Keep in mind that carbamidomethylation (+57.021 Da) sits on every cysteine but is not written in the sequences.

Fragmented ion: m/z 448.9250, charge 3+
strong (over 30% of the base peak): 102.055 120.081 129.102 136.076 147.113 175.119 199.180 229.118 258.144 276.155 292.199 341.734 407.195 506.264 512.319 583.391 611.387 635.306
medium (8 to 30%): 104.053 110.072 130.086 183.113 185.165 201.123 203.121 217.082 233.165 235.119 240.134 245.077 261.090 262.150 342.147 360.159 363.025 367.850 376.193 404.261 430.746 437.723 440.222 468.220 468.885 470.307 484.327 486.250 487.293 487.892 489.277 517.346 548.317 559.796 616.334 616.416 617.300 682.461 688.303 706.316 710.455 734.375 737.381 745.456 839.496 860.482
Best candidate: LLREVVEVMEK (99%)
Matched intensity: 47%
Bonds covered: 9 of 10
Precursor neutral mass: 1343.753 Da
Residues the ladder does not order: R3-E4
Interpreted peaks: {"immonium E": 102.055, "immonium M": 104.053, "y1-H2O": 129.102, "y1-NH3": 130.086, "y1": 147.113, "a2": 199.180, "y2-H2O": 258.144, "y2": 276.155, "internal EVM-H2O": 342.147, "internal EVM": 360.159, "y3": 407.195, "a4": 484.327, "y4": 506.264, "b4": 512.319, "y9++": 559.796, "a5": 583.391, "b5": 611.387, "y10++": 616.334, "y5-H2O": 617.300, "y5": 635.306, "a6": 682.461, "b6": 710.455, "y6": 734.375, "b7": 839.496}

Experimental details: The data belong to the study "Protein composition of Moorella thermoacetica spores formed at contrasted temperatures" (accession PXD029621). The sample was taken from Moorella thermoacetica ATCC 39073. Conditions of this sample: strain: ATCC 39073; material: spores; treatment: sporulation at 55 °C; medium: meat liver agar; extract: total spore protein extract. Digestion was done with trypsin. Precursors were fragmented using HCD; instrument: Exactive Plus.